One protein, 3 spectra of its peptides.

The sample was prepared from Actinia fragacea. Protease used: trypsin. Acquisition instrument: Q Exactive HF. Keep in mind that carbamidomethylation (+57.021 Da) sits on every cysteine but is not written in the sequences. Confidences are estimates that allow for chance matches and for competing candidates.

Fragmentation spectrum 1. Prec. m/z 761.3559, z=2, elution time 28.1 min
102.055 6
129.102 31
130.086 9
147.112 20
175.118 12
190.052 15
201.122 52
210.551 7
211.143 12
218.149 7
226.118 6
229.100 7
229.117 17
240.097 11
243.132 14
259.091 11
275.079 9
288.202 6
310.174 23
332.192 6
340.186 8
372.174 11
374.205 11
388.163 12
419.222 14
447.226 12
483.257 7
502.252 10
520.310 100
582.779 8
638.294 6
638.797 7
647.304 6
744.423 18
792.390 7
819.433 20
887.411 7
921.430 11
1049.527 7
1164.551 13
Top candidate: DIEDKEEMLSNAK (very strong)
What each peak is: y(1) 147.112, y(2) 218.149, y(3) 332.192, y(4) 419.222, y(7) 792.390, y(8) 921.430, y(9) 1049.527, y(10) 1164.551, y(10)(2+) 582.779, y(11)(2+) 647.304, b(2) 229.117, y(1)-H2O 129.102, y(1)-NH3 130.086, y(11)-H2O(2+) 638.294, a(2) 201.122, E immonium 102.055, y(11)-H2O(2+)+i 638.797

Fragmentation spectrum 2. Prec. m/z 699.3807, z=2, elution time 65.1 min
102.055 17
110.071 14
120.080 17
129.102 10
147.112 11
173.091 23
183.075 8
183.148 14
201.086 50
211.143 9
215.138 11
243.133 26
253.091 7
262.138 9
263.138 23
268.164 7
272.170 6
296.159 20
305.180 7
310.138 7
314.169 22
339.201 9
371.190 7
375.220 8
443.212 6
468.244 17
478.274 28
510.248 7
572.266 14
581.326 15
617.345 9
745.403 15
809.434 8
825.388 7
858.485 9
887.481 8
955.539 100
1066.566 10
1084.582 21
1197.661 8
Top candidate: EALEPIQELLDK (very strong)
What each peak is: y(1) 147.112, y(2) 262.138, y(3) 375.220, y(5) 617.345, y(6) 745.403, y(7) 858.485, y(8) 955.539, y(8)(2+) 478.274, y(9) 1084.582, y(10) 1197.661, b(2) 201.086, b(3) 314.169, b(4) 443.212, y(1)-H2O 129.102, y(9)-H2O 1066.566, b(2)-H2O 183.075, b(3)-H2O 296.159, a(1) 102.055, a(2) 173.091, int. PI-CO 183.148, int. PI 211.143, int. LE-CO 215.138, int. LE 243.133, int. PIQ 339.201, int. IQE 371.190, int. EPIQ 468.244, int. PIQEL 581.326

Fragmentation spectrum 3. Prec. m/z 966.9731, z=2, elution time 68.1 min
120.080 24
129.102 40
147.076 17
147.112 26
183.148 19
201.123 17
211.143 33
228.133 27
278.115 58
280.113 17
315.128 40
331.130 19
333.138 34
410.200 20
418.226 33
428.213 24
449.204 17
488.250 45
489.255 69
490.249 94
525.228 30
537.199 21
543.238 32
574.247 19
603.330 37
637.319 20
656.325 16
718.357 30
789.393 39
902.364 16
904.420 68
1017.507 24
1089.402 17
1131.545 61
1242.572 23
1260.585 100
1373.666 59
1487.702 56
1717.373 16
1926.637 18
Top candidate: SSGTLNLENIDADLDDIK (very strong)
What each peak is: y(1) 147.112, y(4) 490.249, y(5) 603.330, y(6) 718.357, y(7) 789.393, y(8) 904.420, y(9) 1017.507, y(10) 1131.545, y(11) 1260.585, y(12) 1373.666, y(13) 1487.702, b(4) 333.138, y(1)-H2O 129.102, y(11)-H2O 1242.572, b(4)-H2O 315.128, b(5)-H2O 428.213, b(6)-NH3 543.238, b(7)-NH3 656.325, a(2) 147.076, int. LN 228.133

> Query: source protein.
Nesprin-1-like (LOC116308019, A0A6P8J3K3, Actinia tenebrosa).